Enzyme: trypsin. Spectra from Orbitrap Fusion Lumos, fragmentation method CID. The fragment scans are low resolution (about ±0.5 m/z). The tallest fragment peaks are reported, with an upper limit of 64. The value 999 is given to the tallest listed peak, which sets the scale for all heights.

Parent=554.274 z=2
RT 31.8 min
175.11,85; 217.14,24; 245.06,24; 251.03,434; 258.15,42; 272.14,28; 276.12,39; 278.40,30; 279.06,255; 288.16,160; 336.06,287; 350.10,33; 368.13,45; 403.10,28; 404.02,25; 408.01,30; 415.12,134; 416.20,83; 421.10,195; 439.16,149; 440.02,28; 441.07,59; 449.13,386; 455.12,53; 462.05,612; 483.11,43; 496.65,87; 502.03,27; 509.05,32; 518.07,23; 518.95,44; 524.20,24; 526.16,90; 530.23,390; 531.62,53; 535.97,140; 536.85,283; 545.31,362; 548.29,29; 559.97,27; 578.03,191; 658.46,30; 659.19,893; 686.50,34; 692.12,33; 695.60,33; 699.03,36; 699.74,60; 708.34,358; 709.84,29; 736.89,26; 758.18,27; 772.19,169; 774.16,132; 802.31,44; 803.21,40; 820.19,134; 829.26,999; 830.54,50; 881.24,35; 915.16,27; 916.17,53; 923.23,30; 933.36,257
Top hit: TEAFENQIR (prob. 0.99)
Mods: none
Chemical formula: C47H74N14O17
Theoretical neutral mass: 1106.5356 Da
Explained intensity: 36%
Backbone bonds with an ion: 6 of 8
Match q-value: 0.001
Protein: Centrosomal protein of 164 kDa (Cep164, Q5DU05)
Position in protein: 668-676
Measured neutral mass: 1106.533 Da
Ions assigned:
m/z 659.19: y5
m/z 530.23: y4
m/z 449.13: b4
m/z 545.31: prec-H2O(2+)
m/z 933.36: b8
m/z 421.10: a4
m/z 288.16: y2
m/z 439.16: y7(2+)
m/z 820.19: b7
m/z 175.11: y1
m/z 416.20: y3
m/z 802.31: b7-H2O